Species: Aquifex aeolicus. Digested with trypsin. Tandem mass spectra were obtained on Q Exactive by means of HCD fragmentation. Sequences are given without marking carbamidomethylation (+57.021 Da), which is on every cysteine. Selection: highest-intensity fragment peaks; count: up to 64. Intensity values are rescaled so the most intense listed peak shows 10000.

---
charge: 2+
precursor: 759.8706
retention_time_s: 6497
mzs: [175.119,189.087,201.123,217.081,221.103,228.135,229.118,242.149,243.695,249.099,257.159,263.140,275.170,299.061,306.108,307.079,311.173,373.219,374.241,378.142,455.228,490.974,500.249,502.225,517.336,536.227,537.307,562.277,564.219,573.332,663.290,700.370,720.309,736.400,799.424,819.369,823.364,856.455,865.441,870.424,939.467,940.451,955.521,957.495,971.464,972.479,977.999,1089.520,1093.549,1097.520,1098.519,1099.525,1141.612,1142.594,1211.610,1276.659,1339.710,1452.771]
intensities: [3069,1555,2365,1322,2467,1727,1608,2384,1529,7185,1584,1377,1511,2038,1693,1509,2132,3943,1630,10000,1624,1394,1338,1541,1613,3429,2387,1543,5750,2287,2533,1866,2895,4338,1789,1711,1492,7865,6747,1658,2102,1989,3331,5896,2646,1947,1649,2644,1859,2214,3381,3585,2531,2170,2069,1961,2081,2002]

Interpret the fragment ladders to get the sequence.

The precursor, m/z 759.8706 with charge state 2+, has neutral mass 1517.727 Da.

Here is the y series, read from the C-terminus and starting from water plus a proton (19.018):
y2 275.170: +256.152 = a gap that may be K + Q (this step gives no order)
y3 374.241: +99.071 = V
y4 537.307: +163.066 = Y
y5 700.370: +163.063 = Y
y6 799.424: +99.054 = V
y7 856.455: +57.031 = G
y8 955.521: +99.066 = V
y9 1141.612: +186.091 = W
From the last y ion to the whole peptide (MH+): 377.12 = a gap (residues unknown)

b series from the N-terminal end, starting value H+ (1.007):
b2 249.099: +248.092 = a gap that may be M(+15.99) + T (this step gives no order)
b3 378.142: +129.043 = E
b4 564.219: +186.077 = W
b5 663.290: +99.071 = V
b6 720.309: +57.019 = G
b7 819.369: +99.060 = V

From these steps alone: [248.092]EWVGVYYV[256.152].

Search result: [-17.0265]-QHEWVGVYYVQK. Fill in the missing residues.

248.092 = [-17.0265]-QH (calculated 248.091)
256.152 = QK (calculated 256.154)
Total: 1517.730 Da calculated, 1517.727 Da from the precursor.

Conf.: 0.99
Labelled peaks:
mz,ion
378.142,b3
856.455,y7
249.099,b2
564.219,b4
536.227,a4
955.521,y8
720.309,b6
663.290,b5
1141.612,y9
221.103,a2
537.307,y4
700.370,y5
799.424,y6
819.369,b7
374.241,y3
257.159,y2-H2O
275.170,y2